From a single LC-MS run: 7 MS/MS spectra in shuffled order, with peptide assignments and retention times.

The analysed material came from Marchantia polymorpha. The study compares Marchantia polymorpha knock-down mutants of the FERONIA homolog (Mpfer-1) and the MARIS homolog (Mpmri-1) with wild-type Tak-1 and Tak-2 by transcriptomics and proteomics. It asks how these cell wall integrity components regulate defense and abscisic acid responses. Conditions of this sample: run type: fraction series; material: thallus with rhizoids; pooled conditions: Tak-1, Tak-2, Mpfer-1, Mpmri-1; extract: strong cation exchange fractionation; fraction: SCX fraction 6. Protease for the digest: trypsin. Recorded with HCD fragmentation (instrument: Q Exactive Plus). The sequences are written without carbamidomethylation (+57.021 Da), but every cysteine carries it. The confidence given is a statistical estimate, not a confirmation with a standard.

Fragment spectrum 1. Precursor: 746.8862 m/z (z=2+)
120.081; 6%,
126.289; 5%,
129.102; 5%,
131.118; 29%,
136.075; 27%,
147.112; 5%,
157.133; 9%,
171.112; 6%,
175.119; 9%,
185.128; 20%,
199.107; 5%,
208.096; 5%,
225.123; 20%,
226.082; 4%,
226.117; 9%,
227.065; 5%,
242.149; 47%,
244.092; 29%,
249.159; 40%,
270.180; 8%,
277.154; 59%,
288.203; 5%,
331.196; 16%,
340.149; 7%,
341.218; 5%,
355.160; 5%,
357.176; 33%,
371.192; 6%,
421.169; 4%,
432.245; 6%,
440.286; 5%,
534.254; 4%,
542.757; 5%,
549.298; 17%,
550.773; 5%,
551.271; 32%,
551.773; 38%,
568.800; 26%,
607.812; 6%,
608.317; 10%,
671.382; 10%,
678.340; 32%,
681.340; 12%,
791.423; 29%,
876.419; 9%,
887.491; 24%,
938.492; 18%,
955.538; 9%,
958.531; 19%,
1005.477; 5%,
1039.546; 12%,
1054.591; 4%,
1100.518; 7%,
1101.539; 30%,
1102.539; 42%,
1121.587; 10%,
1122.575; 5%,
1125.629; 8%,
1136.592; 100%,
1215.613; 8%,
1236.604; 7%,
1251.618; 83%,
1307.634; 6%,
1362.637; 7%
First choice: IQDPTFIESSLSR (confidence 0.99)
Annotated peaks: imm(F) at 120.081; int PT-CO at 171.112; y1 at 175.119; int PT at 199.107; b2-NH3 at 225.123; b2 at 242.149; int QD at 244.092; b3-NH3 at 340.149; b3 at 357.176; y5 at 549.298; y10(2+) at 568.800; y6 at 678.340; y12-H2O(2+) at 681.340; y7 at 791.423; y8 at 938.492; y9 at 1039.546; b10-H2O at 1100.518; y10 at 1136.592; y11 at 1251.618
Elution time: 77.4 minutes

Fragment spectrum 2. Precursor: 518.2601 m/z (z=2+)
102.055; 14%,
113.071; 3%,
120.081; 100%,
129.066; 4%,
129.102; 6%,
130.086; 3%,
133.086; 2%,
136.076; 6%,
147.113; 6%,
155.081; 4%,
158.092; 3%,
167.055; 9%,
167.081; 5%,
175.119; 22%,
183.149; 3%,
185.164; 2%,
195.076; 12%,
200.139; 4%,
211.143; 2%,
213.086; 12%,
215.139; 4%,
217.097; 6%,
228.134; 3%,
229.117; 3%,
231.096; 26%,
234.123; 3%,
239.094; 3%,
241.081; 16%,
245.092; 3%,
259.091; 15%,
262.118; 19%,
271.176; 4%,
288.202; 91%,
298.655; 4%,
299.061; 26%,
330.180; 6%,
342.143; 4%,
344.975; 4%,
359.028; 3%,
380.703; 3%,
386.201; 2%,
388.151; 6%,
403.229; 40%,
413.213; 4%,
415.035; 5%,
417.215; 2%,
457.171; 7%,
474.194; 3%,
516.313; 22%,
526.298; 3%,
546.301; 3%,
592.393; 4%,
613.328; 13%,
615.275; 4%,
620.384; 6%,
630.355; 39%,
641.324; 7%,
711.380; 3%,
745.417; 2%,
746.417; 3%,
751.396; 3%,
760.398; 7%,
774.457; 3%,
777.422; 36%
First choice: EEFNIDLR (confidence 0.99)
Annotated peaks: a1 at 102.055; imm(F) at 120.081; y1-NH3 at 158.092; y1 at 175.119; int NI-CO at 200.139; int NI at 228.134; int ID at 229.117; a2 at 231.096; int FN-CO at 234.123; b2-H2O at 241.081; b2 at 259.091; int FN at 262.118; y2-NH3 at 271.176; y2 at 288.202; y6-NH3(2+) at 380.703; y3-NH3 at 386.201; b3-H2O at 388.151; y3 at 403.229; y4 at 516.313; y5-NH3 at 613.328; b5-H2O at 615.275; y5 at 630.355; y6-NH3 at 760.398; y6 at 777.422
Elution time: 71.1 minutes

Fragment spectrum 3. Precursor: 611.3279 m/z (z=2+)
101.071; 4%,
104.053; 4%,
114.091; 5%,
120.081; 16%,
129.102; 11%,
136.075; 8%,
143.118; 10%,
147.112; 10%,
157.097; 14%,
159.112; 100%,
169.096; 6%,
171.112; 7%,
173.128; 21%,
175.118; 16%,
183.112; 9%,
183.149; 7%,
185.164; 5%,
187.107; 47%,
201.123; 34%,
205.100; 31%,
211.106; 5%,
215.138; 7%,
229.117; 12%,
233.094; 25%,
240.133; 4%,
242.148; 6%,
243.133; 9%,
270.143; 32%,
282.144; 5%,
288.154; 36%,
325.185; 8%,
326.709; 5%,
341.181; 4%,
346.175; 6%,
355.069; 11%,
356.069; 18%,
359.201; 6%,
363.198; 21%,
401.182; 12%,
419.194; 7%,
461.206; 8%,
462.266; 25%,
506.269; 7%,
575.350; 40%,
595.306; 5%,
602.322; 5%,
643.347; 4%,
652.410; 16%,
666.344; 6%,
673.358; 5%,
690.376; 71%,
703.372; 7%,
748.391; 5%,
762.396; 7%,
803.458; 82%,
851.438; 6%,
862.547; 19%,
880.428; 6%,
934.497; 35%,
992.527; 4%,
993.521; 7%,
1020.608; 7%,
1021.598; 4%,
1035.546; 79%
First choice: SVTMLDIVSTR (confidence 0.99)
Annotated peaks: imm(M) at 104.053; a2 at 159.112; b2-H2O at 169.096; int VT-CO at 173.128; y1 at 175.118; int VT-H2O at 183.112; b2 at 187.107; int VT at 201.123; int TM-CO at 205.100; int LD at 229.117; int TM at 233.094; b3-H2O at 270.143; b3 at 288.154; y3-NH3 at 346.175; y3 at 363.198; b4-H2O at 401.182; b4 at 419.194; int TMLD at 461.206; y4 at 462.266; y5 at 575.350; prec-H2O(2+) at 602.322; y6 at 690.376; y7 at 803.458; y8 at 934.497; y9 at 1035.546
Elution time: 79.7 minutes

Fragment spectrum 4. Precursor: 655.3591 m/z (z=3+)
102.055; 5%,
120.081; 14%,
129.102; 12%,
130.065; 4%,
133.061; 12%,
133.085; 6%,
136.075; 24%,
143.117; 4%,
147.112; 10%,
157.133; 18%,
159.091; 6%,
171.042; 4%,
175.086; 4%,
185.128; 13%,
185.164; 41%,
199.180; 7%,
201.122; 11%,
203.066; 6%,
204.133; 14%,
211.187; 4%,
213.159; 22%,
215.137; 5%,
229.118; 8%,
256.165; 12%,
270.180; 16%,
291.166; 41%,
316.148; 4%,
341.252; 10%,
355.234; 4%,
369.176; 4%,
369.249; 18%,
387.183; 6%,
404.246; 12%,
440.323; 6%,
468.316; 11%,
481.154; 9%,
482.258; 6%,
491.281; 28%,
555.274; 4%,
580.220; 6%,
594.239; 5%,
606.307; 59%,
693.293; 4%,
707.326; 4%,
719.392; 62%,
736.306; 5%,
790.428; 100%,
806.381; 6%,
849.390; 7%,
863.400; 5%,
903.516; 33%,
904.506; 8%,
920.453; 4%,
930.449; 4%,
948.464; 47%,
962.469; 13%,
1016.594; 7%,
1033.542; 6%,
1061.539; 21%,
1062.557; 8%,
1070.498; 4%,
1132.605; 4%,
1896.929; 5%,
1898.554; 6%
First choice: LVGVVSDYDLLALDSISGK (confidence 0.99)
Annotated peaks: y1-H2O at 129.102; imm(Y) at 136.075; y1 at 147.112; int LA-CO at 157.133; int LA at 185.128; a2 at 185.164; int SI at 201.122; int SD at 203.066; y2 at 204.133; b2 at 213.159; int DL at 229.118; int VGV at 256.165; b3 at 270.180; y3 at 291.166; int LDS at 316.148; a4 at 341.252; int VGVV at 355.234; b4 at 369.249; int ALDS at 387.183; y4 at 404.246; a5 at 440.323; b5 at 468.316; int SDYD at 481.154; y5 at 491.281; y6 at 606.307; y7 at 719.392; y8 at 790.428; y9 at 903.516; b9-H2O at 930.449; b9 at 948.464; y10 at 1016.594; b10 at 1061.539
Elution time: 94.0 minutes

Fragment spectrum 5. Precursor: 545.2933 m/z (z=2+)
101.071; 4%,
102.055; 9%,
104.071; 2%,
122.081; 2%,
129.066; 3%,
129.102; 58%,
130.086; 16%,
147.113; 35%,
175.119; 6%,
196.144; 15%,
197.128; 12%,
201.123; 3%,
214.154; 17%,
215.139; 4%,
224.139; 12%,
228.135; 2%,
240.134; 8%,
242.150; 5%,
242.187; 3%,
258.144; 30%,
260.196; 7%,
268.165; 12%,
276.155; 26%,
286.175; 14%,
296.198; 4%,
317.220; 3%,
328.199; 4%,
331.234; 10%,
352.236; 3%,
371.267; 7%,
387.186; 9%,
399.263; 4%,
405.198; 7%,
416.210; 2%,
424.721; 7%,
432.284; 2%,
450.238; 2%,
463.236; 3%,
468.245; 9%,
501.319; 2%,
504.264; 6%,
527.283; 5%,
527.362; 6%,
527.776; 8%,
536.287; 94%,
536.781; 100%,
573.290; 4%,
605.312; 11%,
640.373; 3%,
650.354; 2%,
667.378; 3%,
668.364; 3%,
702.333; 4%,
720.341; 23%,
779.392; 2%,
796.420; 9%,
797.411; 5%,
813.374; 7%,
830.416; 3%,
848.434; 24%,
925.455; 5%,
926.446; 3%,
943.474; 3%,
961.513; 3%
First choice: QLKDTVEEK (confidence 0.99)
Annotated peaks: a1 at 101.071; imm(E) at 102.055; y1-H2O at 129.102; y1-NH3 at 130.086; y1 at 147.113; int TV at 201.123; a2 at 214.154; b2-H2O at 224.139; b2 at 242.150; int LK at 242.187; y2-H2O at 258.144; y2 at 276.155; b3-H2O at 352.236; y3-H2O at 387.186; y3 at 405.198; y7-NH3(2+) at 416.210; y7(2+) at 424.721; b8-H2O(2+) at 463.236; b4-NH3 at 468.245; y4 at 504.264; prec-H2O(2+) at 536.287; prec-NH3(2+) at 536.781; y5 at 605.312; b6-H2O at 667.378; b6-NH3 at 668.364; y6-H2O at 702.333; y6 at 720.341; b7-H2O at 796.420; b7-NH3 at 797.411; y7-H2O at 830.416; y7 at 848.434; b8-H2O at 925.455; b8-NH3 at 926.446; b8 at 943.474; y8 at 961.513
Elution time: 15.5 minutes

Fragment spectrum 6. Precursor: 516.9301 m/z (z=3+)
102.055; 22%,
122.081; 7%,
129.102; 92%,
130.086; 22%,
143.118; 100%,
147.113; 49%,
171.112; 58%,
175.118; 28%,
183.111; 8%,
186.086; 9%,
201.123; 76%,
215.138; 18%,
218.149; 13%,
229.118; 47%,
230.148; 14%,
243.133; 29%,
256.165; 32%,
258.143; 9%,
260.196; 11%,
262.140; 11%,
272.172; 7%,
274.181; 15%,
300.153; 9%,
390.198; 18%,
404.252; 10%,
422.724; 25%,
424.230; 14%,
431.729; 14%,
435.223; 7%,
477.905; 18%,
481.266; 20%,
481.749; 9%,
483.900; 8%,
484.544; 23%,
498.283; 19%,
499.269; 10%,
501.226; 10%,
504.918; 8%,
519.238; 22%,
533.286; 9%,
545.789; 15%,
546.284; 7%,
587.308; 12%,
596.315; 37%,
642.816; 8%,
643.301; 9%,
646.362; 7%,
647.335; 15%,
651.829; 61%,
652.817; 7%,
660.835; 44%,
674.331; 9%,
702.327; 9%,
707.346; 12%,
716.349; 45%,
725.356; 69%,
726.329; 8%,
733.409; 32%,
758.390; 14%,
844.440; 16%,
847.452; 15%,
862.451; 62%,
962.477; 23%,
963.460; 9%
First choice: VEETKDSLKEGADK (confidence 0.99)
Annotated peaks: imm(E) at 102.055; y1-H2O at 129.102; y1-NH3 at 130.086; y1 at 147.113; a2 at 201.123; b2 at 229.118; int TK at 230.148; int KE at 258.143; y2 at 262.140; y4 at 390.198; y8(2+) at 424.230; y5-H2O at 501.226; y5 at 519.238; y10(2+) at 545.789; b5 at 587.308; y11(2+) at 596.315; y6 at 647.335; y12-H2O(2+) at 651.829; y12(2+) at 660.835; a6 at 674.331; b6 at 702.327; y13-H2O(2+) at 716.349; y13(2+) at 725.356; y8 at 847.452; y9 at 962.477
Elution time: 15.4 minutes

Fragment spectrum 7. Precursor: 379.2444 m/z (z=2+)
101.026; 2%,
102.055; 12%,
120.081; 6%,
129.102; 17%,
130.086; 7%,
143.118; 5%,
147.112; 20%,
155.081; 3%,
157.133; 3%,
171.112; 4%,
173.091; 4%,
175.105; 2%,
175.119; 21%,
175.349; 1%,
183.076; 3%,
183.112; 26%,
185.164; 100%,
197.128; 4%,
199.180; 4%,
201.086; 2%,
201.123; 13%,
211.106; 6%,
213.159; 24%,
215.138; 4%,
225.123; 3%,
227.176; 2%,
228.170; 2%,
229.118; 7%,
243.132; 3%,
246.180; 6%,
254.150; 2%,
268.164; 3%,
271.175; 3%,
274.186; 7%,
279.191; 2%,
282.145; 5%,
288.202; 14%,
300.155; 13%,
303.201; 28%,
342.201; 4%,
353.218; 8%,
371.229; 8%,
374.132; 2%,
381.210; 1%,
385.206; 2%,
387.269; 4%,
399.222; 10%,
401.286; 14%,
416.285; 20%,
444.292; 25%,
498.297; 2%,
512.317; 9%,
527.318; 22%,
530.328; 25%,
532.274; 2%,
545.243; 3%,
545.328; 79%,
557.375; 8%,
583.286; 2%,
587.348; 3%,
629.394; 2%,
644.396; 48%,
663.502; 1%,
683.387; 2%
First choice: LVEIGVK (confidence 0.99)
Annotated peaks: imm(E) at 102.055; y1-H2O at 129.102; y1-NH3 at 130.086; int IG-CO at 143.118; y1 at 147.112; int IG at 171.112; a2 at 185.164; int VE-CO at 201.123; int VE-H2O at 211.106; b2 at 213.159; int EI-CO at 215.138; int EI-H2O at 225.123; y2-H2O at 228.170; int VE at 229.118; int EI at 243.132; y2 at 246.180; int EIG-H2O at 282.145; int EIG at 300.155; y3 at 303.201; b3 at 342.201; int VEIG at 399.222; y4 at 416.285; y5-H2O at 527.318; y5 at 545.328; y6 at 644.396
Elution time: 44.4 minutes